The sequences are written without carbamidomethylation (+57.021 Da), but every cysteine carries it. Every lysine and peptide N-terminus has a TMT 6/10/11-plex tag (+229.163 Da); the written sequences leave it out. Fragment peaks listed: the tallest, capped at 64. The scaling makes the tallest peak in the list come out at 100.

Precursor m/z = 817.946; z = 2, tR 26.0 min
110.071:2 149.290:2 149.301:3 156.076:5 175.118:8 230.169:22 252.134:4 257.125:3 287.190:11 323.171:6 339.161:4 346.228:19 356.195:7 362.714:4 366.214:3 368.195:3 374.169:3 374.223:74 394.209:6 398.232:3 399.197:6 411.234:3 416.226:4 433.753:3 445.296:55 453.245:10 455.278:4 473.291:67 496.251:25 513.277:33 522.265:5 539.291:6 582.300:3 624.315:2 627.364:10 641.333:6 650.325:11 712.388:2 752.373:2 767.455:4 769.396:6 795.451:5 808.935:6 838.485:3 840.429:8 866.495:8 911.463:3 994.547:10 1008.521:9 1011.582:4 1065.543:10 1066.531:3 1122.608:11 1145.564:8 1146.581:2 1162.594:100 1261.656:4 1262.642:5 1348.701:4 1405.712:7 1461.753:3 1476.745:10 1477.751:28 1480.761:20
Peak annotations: {"175.118": "y(1) +R", "416.226": "y(4) +PGS", "513.277": "y(5) +P", "641.333": "y(6) +Q", "769.396": "y(7) +Q", "840.429": "y(8) +A", "911.463": "y(9) +A", "1008.521": "y(10) +P", "1065.543": "y(11) +G", "1162.594": "y(12) +P", "1261.656": "y(13) +V", "1348.701": "y(14) +S", "287.190": "b(1) +G", "374.223": "b(2) +S", "473.291": "b(3) +V", "627.364": "b(5) +PG", "795.451": "b(7) +PA", "866.495": "b(8) +A", "994.547": "b(9) +Q", "1122.608": "b(10) +Q", "399.197": "y(4)-NH3", "496.251": "y(5)-NH3", "624.315": "y(6)-NH3", "752.373": "y(7)-NH3", "1145.564": "y(12)-NH3", "455.278": "b(3)-H2O", "346.228": "a(2)", "445.296": "a(3)", "767.455": "a(7)", "808.935": "prec-H2O²⁺", "252.134": "PGP internal", "257.125": "QQ internal", "323.171": "QPP internal", "368.195": "PAAQ internal", "394.209": "PGPAA internal", "522.265": "PGPAAQ internal", "230.169": "tag ion"}
Best hit: GSVPGPAAQQPPGSR, probability 99%
Elemental formula: C67[13C]4H116N21[15N]O22; Bond coverage: 12 of 14; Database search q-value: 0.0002; Residues whose order the peaks leave open: P12-S14

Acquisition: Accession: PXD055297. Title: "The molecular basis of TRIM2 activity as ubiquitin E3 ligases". Species listed for the study: Homo sapiens and Mus musculus. The study identifies ubiquitination substrates of the E3 ligase TRIM2 with ubiquitin-specific proximity labelling and TMT proteomics in transfected HEK293-T cells, maps TMEM106B ubiquitination sites and interactors, and profiles the full proteome of wild type versus TRIM2/TRIM3 double knockout mouse stem cell-derived neurons. Recorded for this sample: method: TMT isobaric labelling, high pH reversed-phase fractionation, nanoLC-MS/MS DDA; fraction: fraction 7. Protein digestion was performed with trypsin. Frag. method: HCD.